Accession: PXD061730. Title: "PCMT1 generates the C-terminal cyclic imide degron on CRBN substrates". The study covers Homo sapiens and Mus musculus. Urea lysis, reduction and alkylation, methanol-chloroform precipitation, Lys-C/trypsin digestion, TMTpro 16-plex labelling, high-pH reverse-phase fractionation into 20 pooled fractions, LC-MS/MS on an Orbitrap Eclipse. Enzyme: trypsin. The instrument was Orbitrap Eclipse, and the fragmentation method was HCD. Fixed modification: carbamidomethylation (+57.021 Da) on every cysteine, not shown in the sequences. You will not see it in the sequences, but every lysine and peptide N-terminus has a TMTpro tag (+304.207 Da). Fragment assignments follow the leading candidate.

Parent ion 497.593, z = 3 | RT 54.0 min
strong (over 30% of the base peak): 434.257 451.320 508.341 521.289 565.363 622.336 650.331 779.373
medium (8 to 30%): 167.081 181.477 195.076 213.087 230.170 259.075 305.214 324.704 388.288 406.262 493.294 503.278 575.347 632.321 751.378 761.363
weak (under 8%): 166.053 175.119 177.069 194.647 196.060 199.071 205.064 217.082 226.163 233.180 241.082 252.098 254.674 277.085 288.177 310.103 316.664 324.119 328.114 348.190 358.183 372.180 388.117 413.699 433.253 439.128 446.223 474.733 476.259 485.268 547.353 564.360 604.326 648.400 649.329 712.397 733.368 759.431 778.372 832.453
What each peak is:
451.320: y1+
226.163: y1++
508.341: y2+
254.674: y2++
565.363: y3+
712.397: y4+
434.257: b1+
521.289: b2+
650.331: b3+
779.373: b4+
547.353: y3-H2O+
648.400: y4-CH4SO+
348.190: y4-NH3++
503.278: b2-H2O+
632.321: b3-H2O+
761.363: b4-H2O+
406.262: a1+
493.294: a2+
622.336: a3+
751.378: a4+
476.259: parent-CH4SO+++
177.069: internal M(ox)G-CO
199.071: internal SE-H2O
205.064: internal M(ox)G
217.082: internal SE
259.075: internal EM(ox)-H2O
277.085: internal EM(ox)
305.214: cleaved tag
Interpretation: ESEEM(ox)GGK (firm, 99%)
Modifications: oxidation on M5
Formula: C49[13C]14H105N11[15N]4O23S
Theoretical neutral mass: 1489.7580 Da
Backbone bonds with an ion: 7 of 7
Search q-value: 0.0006
Protein: Microtubule-associated protein 2 (Map2, P20357)
Organism: Mus musculus
Precursor neutral mass: 1489.757 Da
Order taken from the database: none